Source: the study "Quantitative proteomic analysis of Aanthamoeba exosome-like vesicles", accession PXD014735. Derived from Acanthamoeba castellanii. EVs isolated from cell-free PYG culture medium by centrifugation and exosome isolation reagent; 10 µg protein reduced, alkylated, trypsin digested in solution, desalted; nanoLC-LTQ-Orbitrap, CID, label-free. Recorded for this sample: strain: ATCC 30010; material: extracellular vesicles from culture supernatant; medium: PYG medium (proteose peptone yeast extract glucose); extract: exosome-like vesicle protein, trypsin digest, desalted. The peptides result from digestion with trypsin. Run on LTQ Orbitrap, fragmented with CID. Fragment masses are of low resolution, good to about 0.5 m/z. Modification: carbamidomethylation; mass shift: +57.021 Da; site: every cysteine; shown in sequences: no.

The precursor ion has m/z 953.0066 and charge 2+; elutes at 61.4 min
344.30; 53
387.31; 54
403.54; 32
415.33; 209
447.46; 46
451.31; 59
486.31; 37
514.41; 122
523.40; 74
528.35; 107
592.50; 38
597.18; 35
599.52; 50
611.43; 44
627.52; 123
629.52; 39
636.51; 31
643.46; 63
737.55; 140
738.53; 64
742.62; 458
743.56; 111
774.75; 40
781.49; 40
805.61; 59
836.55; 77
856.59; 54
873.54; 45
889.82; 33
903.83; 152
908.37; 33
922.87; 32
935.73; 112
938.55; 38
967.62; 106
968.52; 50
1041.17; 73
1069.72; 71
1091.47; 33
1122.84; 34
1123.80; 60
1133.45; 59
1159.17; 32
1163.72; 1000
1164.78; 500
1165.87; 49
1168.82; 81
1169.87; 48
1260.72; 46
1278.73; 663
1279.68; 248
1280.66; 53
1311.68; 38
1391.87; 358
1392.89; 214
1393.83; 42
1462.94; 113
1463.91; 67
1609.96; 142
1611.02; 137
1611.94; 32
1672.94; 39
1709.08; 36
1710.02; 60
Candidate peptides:
* VPVFALDPVMVTISSDSK (prob. 99%)
Error: +1.1 ppm | Intensity explained: 78% | Bond coverage: 12 of 17 | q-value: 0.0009 | Protein: Leucine-binding protein domain-containing protein (ACA1_109120, L8GCL7) | Location: 303-320 | Neutral mass: 1903.999 Da | Residues the ladder does not order: P8-V9, S14-K18
Identified fragments:
- 415.33: a4
- 514.41: b5
- 523.40: y5
- 599.52: a6
- 627.52: b6
- 636.51: y6
- 737.55: y7
- 738.53: y7 M+1
- 742.62: b7
- 743.56: b7 M+1
- 805.61: y15++
- 836.55: y8
- 903.83: y17++
- 938.55: b9
- 967.62: y9
- 968.52: y9 M+1
- 1069.72: b10
- 1163.72: y11
- 1164.78: y11 M+1
- 1168.82: b11
- 1169.87: b11 M+1
- 1260.72: y12-H2O
- 1278.73: y12
- 1279.68: y12 M+1
- 1391.87: y13
- 1392.89: y13 M+1
- 1462.94: y14
- 1463.91: y14 M+1
- 1609.96: y15
- 1611.02: y15 M+1
- 1709.08: y16